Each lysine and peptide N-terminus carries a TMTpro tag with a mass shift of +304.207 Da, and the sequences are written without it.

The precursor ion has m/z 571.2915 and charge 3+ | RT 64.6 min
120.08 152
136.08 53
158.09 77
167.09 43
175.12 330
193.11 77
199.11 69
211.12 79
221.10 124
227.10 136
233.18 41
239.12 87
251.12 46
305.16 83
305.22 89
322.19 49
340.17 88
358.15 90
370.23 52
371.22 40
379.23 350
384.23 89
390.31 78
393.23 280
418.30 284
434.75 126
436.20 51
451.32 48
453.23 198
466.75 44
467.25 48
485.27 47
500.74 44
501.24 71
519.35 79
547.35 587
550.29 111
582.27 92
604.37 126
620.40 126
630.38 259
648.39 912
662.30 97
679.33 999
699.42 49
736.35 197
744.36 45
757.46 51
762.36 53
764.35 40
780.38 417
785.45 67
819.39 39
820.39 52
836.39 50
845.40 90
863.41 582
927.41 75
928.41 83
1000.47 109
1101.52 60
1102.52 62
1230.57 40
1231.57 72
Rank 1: LETHM(ox)TPEMFR, secure, 99%
Modified residues: oxidation on M5
Formula: C68[13C]7H119N17[15N]2O22S2
Monoisotopic mass: 1710.8394 Da
Precursor mass error: +7.7 ppm
Backbone bonds with an ion: 10 of 10
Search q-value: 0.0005
Protein's organism: Mus musculus
Measured neutral mass: 1710.853 Da
Order not fixed by the main ion series: none
Fragment matches: [(175.12, "y(1)"), (322.19, "y(2)"), (453.23, "y(3)"), (582.27, "y(4)"), (679.33, "y(5)"), (340.17, "y(5)^2"), (780.38, "y(6)"), (927.41, "y(7)"), (418.30, "b(1)"), (547.35, "b(2)"), (648.39, "b(3)"), (785.45, "b(4)"), (393.23, "b(4)^2"), (466.75, "b(5)^2"), (158.09, "y(1)-17"), (305.16, "y(2)-17"), (436.20, "y(3)-17"), (662.30, "y(5)-17"), (762.36, "y(6)-18"), (863.41, "y(7)-64"), (1000.47, "y(8)-64"), (1101.52, "y(9)-64"), (1230.57, "y(10)-64"), (630.38, "b(3)-18"), (384.23, "b(4)-18^2"), (390.31, "a(1)"), (519.35, "a(2)"), (620.40, "a(3)"), (757.46, "a(4)"), (199.11, "internal-TP"), (211.12, "internal-TH-28"), (221.10, "internal-TH-18"), (227.10, "internal-PE"), (239.12, "internal-TH"), (358.15, "internal-PEM"), (120.08, "Imm-F"), (305.22, "tag ion"), (467.25, "b(5)^2 13C"), (928.41, "y(7) 13C"), (1102.52, "y(9)-64 13C")]

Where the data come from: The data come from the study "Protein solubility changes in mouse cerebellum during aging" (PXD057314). This one is from Mus musculus. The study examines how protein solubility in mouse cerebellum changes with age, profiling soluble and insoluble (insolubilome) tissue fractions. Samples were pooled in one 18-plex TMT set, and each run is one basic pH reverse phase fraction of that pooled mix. Recorded for this sample: run type: fraction series; material: cerebellum; fraction: 64. Protein cleavage by trypsin. Acquired on Orbitrap Exploris 480 with HCD.